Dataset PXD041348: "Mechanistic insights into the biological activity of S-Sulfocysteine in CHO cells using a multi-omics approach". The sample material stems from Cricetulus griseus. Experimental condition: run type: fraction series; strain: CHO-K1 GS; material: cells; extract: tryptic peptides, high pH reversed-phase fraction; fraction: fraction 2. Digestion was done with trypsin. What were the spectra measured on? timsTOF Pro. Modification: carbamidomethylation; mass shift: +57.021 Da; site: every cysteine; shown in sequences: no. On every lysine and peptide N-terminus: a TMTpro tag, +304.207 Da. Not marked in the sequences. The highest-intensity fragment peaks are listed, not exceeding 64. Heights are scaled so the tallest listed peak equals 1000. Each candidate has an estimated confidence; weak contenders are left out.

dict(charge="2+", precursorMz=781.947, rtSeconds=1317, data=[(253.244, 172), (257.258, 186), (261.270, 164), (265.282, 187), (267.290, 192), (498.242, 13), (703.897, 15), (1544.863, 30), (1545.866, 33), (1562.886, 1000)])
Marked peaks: 498.242 -> y(4); 1562.886 -> p
Call: AKQEHEGR (tentative)
Observed mass: 1561.879 Da